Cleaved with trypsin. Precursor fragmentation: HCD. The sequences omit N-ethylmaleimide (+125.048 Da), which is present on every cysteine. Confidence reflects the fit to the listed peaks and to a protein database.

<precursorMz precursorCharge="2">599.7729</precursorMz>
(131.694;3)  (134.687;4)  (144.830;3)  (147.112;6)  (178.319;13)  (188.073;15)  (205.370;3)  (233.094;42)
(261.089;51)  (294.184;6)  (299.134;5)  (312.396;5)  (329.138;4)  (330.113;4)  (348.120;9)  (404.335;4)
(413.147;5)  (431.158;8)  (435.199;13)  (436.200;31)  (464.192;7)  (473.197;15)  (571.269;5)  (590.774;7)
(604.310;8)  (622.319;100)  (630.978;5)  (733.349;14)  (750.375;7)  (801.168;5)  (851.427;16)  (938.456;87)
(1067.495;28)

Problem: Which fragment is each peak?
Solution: {"y1 +K": 147.112, "y2 +F": 294.184, "y6": 622.319, "y7 +Q": 750.375, "y8 +T": 851.427, "y9 +S": 938.456, "y10 +E": 1067.495, "b2 +ME": 261.089, "b3 +S": 348.120, "y6-H2O": 604.310, "y7-NH3": 733.349, "b3-H2O": 330.113, "b4-H2O": 431.158, "a2": 233.094, "precursor-H2O++": 590.774}

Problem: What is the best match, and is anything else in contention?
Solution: MESTQPSGSFK
Posterior probability: 0.99

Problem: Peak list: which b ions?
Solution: b2 and b3.

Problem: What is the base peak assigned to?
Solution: m/z 622.319 is identified as y6, representing the last 6 residues (PSGSFK), charge 1+.